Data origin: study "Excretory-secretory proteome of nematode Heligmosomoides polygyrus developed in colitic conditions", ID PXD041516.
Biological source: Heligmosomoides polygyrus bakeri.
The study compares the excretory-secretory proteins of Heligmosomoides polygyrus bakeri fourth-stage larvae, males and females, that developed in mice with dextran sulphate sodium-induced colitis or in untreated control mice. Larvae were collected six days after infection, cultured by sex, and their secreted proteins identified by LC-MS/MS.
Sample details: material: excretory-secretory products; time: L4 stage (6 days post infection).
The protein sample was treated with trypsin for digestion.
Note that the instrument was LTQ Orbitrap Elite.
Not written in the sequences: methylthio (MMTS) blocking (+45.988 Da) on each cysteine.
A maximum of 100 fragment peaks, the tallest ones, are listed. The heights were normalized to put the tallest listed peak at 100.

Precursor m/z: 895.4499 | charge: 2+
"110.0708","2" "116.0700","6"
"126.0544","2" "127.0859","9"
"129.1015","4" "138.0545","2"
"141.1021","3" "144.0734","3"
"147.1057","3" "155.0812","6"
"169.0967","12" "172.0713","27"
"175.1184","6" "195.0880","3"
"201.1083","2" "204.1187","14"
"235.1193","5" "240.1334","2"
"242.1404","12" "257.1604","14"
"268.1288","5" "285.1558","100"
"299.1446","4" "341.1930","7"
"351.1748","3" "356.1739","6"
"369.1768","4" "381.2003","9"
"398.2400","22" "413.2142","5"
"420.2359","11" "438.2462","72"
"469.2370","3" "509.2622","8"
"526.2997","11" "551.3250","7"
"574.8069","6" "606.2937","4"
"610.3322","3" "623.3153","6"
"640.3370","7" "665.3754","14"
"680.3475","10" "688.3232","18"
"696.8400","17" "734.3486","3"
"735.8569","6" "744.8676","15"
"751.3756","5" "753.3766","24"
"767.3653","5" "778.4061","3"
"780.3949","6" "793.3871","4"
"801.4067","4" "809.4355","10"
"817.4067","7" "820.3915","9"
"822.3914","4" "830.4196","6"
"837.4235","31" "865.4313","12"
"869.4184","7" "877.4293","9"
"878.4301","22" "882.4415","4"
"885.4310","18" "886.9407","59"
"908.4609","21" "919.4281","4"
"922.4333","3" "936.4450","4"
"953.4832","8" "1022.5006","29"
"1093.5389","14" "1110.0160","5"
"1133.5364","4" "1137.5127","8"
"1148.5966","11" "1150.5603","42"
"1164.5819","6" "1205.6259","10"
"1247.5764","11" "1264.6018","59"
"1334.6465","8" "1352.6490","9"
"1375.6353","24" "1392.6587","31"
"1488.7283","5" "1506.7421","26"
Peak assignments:
341.19: y3 +HGK
438.25: y4 +P
551.33: y5 +L
665.38: y6 +N
780.39: y7 +D
837.42: y8 +G
908.46: y9 +A
1022.50: y10 +N
1093.54: y11 +A
1150.56: y12 +G
1264.60: y13 +N
1392.66: y14 +Q
696.84: y14++
753.38: y15++ +L
172.07: b2 +NG
285.16: b3 +L
398.24: b4 +L
526.30: b5 +Q
640.34: b6 +N
882.44: b9 +GAN
953.48: b10 +A
1352.65: b14
822.39: b17++ +PHG
129.10: y1-H2O
420.24: y4-H2O
820.39: y8-NH3
1133.54: y12-NH3
1247.58: y13-NH3
1375.64: y14-NH3
688.32: y14-NH3++
1488.73: y15-NH3
744.87: y15-NH3++
801.41: y16-NH3++
268.13: b3-NH3
623.32: b6-NH3
751.38: b8-NH3
936.45: b10-NH3
1334.65: b14-H2O
257.16: a3
886.94: p-NH3++
195.09: int HG
235.12: int PH
413.21: int LQNG
110.07: immonium H
Candidate: NGLLQNGANAGDNLPHGK (confidence 0.99)
Modifications: none
Monoisotopic mass: 1788.8867 Da
Matched intensity: 71%
Bond coverage: 15 of 17
From protein: SCP domain-containing protein (HPBE_LOCUS11707, A0A183FU71)
Taxon: Heligmosomoides polygyrus
Cleavage: one end was not made by the enzyme
Order not fixed by the main ion series: N1-G2, H16-G17